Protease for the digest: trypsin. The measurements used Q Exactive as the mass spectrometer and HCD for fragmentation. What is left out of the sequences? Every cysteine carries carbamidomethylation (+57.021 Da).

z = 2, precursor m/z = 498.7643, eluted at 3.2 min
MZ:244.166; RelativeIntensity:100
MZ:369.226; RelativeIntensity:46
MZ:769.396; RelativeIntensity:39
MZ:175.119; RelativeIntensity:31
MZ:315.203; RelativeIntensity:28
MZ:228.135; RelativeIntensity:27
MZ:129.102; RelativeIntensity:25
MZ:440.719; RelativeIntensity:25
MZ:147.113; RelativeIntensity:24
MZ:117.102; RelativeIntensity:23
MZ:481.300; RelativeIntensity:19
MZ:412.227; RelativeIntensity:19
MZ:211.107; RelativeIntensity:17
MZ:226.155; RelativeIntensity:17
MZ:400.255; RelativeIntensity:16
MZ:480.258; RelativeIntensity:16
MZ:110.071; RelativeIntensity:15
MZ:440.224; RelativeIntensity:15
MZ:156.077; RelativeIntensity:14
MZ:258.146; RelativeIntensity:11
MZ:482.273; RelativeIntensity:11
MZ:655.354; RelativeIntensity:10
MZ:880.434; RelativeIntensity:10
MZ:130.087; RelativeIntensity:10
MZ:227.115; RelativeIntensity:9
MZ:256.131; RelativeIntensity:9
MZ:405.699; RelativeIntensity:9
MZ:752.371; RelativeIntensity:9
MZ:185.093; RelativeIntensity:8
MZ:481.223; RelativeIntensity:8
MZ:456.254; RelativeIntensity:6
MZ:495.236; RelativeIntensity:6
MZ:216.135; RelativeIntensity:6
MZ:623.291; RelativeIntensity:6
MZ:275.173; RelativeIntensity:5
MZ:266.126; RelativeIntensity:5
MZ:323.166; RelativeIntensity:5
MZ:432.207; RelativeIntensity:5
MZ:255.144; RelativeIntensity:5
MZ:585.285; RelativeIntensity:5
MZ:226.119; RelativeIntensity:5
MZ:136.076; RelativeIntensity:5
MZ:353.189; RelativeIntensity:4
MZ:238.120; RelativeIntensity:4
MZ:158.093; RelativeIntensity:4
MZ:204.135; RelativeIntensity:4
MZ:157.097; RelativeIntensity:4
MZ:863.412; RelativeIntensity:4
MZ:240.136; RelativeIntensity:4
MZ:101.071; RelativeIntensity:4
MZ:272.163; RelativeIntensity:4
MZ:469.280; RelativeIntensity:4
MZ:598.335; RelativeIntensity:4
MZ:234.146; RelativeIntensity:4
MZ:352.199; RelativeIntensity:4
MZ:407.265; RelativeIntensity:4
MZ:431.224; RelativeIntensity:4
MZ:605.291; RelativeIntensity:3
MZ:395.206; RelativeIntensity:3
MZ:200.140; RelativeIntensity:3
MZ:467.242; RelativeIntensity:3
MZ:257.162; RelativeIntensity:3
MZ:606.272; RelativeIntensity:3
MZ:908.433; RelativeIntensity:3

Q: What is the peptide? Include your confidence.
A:
* VQNGSVHQK (0.99)

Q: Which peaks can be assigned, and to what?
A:
147.113  y1
275.173  y2
412.227  y3
598.335  y5
655.354  y6
769.396  y7
228.135  b2
129.102  y1-H2O
130.087  y1-NH3
257.162  y2-H2O
258.146  y2-NH3
395.206  y3-NH3
752.371  y7-NH3
880.434  y8-NH3
440.224  y8-H2O^2
440.719  y8-NH3^2
211.107  b2-NH3
200.140  a2
101.071  imm. Q
110.071  imm. H

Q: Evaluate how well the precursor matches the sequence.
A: The theoretical m/z is 498.7647, which gives an error of -0.8 ppm.